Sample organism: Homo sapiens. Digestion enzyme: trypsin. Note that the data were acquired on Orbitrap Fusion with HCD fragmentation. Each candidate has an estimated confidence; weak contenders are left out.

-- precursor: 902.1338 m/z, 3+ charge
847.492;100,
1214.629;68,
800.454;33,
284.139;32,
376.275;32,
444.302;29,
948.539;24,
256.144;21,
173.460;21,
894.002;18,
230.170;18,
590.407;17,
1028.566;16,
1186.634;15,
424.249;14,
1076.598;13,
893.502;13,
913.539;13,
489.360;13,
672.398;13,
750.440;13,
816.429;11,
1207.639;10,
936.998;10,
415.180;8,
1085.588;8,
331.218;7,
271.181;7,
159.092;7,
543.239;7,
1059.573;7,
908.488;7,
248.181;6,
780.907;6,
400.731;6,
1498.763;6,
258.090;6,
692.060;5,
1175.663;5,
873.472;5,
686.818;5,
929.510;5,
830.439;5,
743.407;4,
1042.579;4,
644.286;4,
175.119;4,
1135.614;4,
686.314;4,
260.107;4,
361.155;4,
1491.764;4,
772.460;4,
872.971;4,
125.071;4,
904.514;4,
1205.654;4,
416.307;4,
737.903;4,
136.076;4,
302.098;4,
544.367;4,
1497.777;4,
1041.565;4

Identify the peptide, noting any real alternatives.
(+229.16)-TLPMQIDGEPWMQTPC(+57.02)TIK(+229.16) (99%)

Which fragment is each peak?
W immonium (159.092), intact tag (230.170), int PW-28 (256.144), int PC(+57.02) (258.090), int MQ (260.107), int PW (284.139), int DGE (302.098), b1 (331.218), int MQT (361.155), y1 (376.275), int PWM (415.180), a2 (416.307), y5^2+ (424.249), b2 (444.302), y2 (489.360), int PWMQ (543.239), y3 (590.407), int PWMQT (644.286), b4 (672.398), y4 (750.440), a5 (772.460), b5 (800.454), y5 (847.492), b6 (913.539), y6 (948.539), b7 (1028.566), y7-17 (1059.573), y7 (1076.598), b8 (1085.588), a9 (1186.634), y8 (1207.639), b9 (1214.629)

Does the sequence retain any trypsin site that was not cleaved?
There are none.